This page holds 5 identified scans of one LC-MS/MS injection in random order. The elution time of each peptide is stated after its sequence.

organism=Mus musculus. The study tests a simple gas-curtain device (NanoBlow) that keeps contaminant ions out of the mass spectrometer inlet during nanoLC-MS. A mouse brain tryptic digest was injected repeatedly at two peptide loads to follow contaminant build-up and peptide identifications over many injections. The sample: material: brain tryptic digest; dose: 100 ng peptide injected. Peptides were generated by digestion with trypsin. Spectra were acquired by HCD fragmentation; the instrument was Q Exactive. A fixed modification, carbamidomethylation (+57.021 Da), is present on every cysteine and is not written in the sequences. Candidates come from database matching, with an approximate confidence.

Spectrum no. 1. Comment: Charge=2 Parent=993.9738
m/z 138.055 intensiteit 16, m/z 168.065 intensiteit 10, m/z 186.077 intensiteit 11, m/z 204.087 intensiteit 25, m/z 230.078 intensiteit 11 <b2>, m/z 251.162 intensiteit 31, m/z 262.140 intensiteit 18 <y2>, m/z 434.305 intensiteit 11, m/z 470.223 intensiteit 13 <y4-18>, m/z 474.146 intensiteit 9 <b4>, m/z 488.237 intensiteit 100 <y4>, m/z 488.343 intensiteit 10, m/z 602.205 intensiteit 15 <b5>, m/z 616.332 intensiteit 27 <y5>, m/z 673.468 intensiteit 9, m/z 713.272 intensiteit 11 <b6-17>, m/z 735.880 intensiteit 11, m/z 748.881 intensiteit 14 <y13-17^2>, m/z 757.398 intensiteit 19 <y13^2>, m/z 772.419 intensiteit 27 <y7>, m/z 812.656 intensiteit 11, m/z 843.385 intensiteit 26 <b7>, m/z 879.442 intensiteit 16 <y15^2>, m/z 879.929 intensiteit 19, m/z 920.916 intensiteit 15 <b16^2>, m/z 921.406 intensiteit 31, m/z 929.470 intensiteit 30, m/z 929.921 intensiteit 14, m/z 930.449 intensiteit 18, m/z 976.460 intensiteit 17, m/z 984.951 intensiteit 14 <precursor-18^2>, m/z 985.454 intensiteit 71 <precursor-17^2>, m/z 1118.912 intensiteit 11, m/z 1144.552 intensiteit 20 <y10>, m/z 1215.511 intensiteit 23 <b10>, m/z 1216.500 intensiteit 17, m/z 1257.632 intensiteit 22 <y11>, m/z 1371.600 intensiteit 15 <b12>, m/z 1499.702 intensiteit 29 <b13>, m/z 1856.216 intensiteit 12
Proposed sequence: NDEDQKIEQDGVKPEDK, secure, 99%
tR = 22.3 min

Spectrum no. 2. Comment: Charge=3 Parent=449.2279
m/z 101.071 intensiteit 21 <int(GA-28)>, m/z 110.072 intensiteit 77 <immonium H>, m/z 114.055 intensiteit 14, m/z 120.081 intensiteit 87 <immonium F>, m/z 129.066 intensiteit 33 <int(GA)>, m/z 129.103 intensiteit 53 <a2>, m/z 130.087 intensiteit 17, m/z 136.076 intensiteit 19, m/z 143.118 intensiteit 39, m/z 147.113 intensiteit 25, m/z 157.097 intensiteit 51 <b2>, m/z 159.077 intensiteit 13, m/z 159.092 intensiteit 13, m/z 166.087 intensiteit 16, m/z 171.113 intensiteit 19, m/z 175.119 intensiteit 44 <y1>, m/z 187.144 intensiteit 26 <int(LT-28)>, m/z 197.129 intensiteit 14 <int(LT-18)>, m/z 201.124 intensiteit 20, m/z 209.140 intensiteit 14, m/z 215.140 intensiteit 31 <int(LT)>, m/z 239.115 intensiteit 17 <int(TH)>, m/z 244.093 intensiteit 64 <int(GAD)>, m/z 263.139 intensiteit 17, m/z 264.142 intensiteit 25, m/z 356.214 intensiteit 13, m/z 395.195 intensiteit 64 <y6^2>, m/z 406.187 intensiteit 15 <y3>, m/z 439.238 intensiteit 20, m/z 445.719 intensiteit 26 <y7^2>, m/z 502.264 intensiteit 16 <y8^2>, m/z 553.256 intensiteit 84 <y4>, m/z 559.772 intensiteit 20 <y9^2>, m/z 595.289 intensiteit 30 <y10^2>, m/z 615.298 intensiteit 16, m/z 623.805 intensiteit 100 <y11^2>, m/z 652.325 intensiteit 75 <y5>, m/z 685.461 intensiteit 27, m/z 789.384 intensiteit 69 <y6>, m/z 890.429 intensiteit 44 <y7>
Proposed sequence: VGADLTHVFCAR, secure, 99%
tR = 56.3 min

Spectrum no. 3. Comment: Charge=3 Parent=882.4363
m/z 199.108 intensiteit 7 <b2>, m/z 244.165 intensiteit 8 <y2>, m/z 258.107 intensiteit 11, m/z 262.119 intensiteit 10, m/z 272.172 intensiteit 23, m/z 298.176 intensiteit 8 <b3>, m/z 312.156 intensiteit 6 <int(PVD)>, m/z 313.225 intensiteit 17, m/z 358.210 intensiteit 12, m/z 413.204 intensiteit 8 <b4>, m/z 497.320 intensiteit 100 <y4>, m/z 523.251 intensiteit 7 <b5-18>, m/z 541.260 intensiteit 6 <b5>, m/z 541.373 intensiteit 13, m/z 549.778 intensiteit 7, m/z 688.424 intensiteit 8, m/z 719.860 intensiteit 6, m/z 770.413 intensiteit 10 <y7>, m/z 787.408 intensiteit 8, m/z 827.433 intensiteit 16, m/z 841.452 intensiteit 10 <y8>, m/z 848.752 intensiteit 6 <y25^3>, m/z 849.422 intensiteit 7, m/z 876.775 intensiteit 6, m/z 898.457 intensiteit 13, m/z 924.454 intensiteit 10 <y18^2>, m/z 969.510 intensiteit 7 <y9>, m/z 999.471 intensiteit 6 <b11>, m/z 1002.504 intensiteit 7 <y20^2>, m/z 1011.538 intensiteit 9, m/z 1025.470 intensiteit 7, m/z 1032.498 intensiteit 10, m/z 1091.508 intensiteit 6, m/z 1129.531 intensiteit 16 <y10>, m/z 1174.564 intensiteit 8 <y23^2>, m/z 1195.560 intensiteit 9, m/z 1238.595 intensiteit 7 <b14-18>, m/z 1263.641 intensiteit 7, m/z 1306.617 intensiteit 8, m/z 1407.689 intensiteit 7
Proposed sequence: TPVDQTGVSGGVASFICQATGDPRPK, secure, 99%
tR = 75.4 min

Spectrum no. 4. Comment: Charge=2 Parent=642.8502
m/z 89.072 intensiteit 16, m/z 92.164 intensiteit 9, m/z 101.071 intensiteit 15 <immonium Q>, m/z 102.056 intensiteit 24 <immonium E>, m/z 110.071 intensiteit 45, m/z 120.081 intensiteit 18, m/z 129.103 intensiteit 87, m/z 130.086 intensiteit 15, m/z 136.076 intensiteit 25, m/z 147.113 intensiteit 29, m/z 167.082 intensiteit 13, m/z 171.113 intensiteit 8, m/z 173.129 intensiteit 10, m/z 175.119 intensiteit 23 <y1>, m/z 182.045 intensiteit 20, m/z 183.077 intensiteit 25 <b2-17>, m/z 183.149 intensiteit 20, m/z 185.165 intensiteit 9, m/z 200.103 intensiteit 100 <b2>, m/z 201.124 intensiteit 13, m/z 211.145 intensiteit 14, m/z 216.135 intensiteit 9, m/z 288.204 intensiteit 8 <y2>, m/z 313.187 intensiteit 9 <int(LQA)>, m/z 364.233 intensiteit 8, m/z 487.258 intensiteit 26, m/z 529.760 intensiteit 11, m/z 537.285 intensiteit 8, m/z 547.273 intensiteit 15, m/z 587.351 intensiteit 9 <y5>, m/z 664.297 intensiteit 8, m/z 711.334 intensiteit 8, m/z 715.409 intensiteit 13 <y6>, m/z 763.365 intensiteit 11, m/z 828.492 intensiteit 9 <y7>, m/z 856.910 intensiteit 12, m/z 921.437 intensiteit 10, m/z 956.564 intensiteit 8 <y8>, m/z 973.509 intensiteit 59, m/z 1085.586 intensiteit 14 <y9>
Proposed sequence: AQEQLQAEVLR, secure, 99%
tR = 44.3 min

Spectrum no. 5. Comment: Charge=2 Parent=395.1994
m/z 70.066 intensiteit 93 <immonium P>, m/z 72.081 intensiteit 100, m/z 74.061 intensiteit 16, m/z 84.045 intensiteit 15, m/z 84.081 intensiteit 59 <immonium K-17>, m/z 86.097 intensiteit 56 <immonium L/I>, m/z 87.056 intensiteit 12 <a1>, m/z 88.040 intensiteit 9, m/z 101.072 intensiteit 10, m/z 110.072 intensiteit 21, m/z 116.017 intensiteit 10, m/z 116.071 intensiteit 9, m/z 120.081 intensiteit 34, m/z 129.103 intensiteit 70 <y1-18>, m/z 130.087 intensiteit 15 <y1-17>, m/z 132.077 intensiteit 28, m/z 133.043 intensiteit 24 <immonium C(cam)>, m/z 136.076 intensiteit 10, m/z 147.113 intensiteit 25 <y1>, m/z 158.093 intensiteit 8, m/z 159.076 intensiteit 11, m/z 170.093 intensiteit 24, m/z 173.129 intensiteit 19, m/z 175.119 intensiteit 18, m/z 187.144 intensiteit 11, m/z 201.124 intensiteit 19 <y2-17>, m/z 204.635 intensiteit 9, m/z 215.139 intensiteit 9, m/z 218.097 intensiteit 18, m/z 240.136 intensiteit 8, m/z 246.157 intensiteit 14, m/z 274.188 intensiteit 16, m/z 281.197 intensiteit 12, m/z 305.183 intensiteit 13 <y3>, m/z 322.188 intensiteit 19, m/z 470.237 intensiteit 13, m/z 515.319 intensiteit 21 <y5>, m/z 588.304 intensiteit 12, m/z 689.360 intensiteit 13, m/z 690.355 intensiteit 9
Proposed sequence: NCPISAK, secure, 98%
tR = 13.2 min